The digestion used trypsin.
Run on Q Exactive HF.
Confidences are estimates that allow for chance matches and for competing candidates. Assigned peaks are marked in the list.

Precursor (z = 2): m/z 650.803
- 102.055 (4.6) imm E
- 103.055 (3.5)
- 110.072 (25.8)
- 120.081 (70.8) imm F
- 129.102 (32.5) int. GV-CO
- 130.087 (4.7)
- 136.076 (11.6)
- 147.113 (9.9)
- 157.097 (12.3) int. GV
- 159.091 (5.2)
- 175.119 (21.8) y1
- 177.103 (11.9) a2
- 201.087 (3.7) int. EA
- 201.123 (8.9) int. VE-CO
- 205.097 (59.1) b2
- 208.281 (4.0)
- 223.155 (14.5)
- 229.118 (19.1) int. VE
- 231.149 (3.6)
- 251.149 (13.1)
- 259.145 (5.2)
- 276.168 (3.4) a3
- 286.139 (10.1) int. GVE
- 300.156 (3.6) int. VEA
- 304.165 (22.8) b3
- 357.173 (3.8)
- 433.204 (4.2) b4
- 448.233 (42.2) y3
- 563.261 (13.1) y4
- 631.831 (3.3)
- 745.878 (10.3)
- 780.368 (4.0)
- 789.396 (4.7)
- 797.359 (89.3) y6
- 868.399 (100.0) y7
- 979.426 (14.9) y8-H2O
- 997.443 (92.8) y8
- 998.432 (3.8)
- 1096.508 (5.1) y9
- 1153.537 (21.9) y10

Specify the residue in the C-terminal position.
Arginine [R].

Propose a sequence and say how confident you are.
FGVEAFSDC(cam)LR
Match confidence: 99%